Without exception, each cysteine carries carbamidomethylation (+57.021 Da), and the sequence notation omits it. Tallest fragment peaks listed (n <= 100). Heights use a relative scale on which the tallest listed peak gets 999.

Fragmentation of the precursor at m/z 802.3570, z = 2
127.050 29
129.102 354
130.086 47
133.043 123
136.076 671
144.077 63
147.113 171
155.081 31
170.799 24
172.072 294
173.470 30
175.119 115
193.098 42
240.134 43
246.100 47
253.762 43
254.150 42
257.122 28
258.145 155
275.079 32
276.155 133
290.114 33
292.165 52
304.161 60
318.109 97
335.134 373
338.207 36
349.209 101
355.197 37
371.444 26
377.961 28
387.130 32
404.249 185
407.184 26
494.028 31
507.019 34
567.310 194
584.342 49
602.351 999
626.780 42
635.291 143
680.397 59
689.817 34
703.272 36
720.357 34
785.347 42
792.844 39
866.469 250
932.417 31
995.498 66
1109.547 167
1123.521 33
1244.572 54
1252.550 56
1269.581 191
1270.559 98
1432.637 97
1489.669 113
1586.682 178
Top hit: NGYCNEGELYKEK
Chance of being right: 99%
Modifications: only the fixed ones
Elemental formula: C68H102N18O25S
Theoretical neutral mass: 1602.6984 Da
Explained intensity: 62%
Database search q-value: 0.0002
Taxon: Nematostella vectensis
Observed mass: 1602.699 Da
Residues the ladder does not order: G7-E8
Annotation: y(1)-H2O = 129.10, y(1)-NH3 = 130.09, C(cam) immonium = 133.04, Y immonium = 136.08, a(2) = 144.08, y(1) = 147.11, b(2) = 172.07, y(2)-H2O = 258.15, internal CN = 275.08, y(2) = 276.16, internal YK = 292.17, b(3)-NH3 = 318.11, b(3) = 335.13, y(3) = 404.25, y(4) = 567.31, y(10)-NH3++ = 626.78, y(10)++ = 635.29, y(5) = 680.40, y(7) = 866.47, y(8) = 995.50, y(9) = 1109.55, y(10)-NH3 = 1252.55, y(10) = 1269.58, y(11) = 1432.64, y(12) = 1489.67

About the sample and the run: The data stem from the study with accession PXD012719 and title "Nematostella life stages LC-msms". The sample derives from Nematostella vectensis. The digesting enzyme was trypsin. Run on Q Exactive. Fragments with a clear isotope pattern were recalculated as singly charged ions.